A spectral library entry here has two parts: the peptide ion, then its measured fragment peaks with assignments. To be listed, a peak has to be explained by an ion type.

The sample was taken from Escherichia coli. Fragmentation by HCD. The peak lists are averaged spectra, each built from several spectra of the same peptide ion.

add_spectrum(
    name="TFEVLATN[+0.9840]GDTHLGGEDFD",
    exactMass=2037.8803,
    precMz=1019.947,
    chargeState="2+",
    productMz=[1562.662, 1449.581, 1431.556, 1378.539, 1277.492, 1162.462, 990.414, 889.367, 643.341, 590.320, 572.305, 477.234, 459.223, 449.242, 378.166, 376.186, 342.201, 277.118, 251.150, 249.123, 229.118, 221.128, 213.160, 201.124],
    intensity=[26, 39, 6, 37, 29, 18, 19, 8, 5, 5, 6, 42, 5, 8, 100, 12, 3, 12, 3, 70, 10, 57, 4, 9],
    ion=["y15", "y14", "y14-H2O", "y13", "y12", "y11", "y9", "y8", "b6-H2O", "b5", "b5-H2O", "b4", "b4-H2O", "a4", "b3", "int. FEV", "int. EVL", "int. FE", "int. HL", "b2", "int. EV", "a2", "int. VL", "int. EV-CO"]
)
Certainty: 99%

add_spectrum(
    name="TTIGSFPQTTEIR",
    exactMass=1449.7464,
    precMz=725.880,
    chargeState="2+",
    productMz=[1248.659, 1135.574, 1117.571, 1078.553, 991.521, 844.453, 827.426, 747.400, 619.343, 518.296, 422.730, 327.167, 309.156, 298.176, 288.203, 258.145, 245.129, 240.134, 226.119, 215.139, 203.103, 197.129, 187.144, 185.092, 175.119, 175.108, 171.113, 158.092, 143.118, 120.081, 101.071],
    intensity=[17, 58, 6, 17, 19, 100, 8, 9, 11, 7, 10, 7, 4, 10, 19, 9, 20, 8, 15, 15, 31, 10, 25, 25, 29, 23, 10, 7, 4, 21, 6],
    ion=["y11", "y10", "y10-H2O", "y9", "y8", "y7", "y7-NH3", "y6", "y5", "y4", "y7^2+", "int. PQT", "int. PQT-H2O", "b3-H2O", "y2", "int. IGS", "int. FP", "int. IGS-H2O", "int. PQ", "int. TI", "b2", "int. TI-H2O", "int. TI-CO", "b2-H2O", "y1", "a2", "int. IG", "y1-NH3", "int. IG-CO", "immonium F", "immonium Q"]
)
Certainty: 99%